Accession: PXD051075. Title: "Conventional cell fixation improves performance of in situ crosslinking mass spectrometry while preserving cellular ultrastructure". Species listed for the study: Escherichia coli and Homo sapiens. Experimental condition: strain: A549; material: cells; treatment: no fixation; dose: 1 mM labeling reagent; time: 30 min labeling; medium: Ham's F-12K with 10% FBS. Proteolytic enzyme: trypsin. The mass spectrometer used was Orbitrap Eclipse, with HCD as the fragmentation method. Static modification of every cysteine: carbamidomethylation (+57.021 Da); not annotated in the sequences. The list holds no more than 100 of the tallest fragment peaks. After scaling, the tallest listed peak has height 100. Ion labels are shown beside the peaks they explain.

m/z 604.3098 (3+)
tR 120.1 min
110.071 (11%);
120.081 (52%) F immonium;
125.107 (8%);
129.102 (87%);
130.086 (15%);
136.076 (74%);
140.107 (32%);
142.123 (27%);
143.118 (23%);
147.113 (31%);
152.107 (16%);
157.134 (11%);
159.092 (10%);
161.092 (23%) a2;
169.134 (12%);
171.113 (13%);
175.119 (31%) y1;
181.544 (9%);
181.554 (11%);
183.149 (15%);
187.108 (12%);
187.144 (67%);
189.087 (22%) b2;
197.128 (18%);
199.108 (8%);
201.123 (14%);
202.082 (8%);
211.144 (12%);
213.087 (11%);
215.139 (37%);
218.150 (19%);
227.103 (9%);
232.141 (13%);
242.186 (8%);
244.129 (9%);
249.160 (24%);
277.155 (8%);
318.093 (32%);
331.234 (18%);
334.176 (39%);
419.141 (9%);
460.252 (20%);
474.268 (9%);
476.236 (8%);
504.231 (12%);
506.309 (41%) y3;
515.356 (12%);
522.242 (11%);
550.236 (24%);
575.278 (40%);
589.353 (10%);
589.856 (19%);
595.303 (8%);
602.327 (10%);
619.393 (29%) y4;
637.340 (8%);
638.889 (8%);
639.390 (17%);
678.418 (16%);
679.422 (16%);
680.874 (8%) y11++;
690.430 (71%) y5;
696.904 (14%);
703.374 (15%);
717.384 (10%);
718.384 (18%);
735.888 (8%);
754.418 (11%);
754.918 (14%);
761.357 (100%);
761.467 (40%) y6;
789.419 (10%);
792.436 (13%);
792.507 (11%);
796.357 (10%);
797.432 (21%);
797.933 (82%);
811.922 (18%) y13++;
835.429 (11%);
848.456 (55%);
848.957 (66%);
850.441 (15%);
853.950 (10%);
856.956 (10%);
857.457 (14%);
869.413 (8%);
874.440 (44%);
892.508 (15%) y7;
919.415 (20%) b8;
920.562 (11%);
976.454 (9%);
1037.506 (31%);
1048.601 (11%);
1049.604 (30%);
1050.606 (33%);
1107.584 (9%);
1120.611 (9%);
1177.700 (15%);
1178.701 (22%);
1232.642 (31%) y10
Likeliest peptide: TSFDKPDQMAALFK(prop)R (90%)
Modifications: propionylation on K14 | Molecular formula: C81H127N21O24S | Matched intensity: 18% | Species: Homo sapiens | Order not shown by the fragments: T1-S2, F3-D4, P6-Q8, F13-K14